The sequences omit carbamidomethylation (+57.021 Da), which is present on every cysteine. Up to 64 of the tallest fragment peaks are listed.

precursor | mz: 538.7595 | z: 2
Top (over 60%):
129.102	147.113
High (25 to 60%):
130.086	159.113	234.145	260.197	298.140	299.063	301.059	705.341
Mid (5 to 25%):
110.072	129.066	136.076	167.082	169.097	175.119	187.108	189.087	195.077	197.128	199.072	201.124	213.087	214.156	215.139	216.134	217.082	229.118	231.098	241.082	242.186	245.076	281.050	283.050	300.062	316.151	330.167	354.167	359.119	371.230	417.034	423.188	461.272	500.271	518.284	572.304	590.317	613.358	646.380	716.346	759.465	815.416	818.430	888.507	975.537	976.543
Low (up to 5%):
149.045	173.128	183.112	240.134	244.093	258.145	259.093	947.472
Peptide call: Q[+0.9840]ELDENISK (0.99)
Modified residues: deamidation on Q1
Molecular formula: C44H73N11O20
Calculated mass: 1075.5033 Da
Error: +1.0 ppm
Matched intensity: 40%
Bond coverage: 7 of 8
Species: Homo sapiens
Residues whose order the peaks leave open: N6-I7
Ions assigned:
* 129.102 = y1-18
* 130.086 = y1-17
* 147.113 = y1
* 216.134 = y2-18
* 231.098 = a2
* 234.145 = y2
* 241.082 = b2-18
* 259.093 = b2
* 354.167 = b3-18
* 359.119 = internal-DEN
* 461.272 = y4
* 572.304 = y5-18
* 590.317 = y5
* 705.341 = y6
* 818.430 = y7
* 947.472 = y8

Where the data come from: The sample under study is from Homo sapiens. Enzyme used for proteolysis: trypsin. Fragmented using HCD.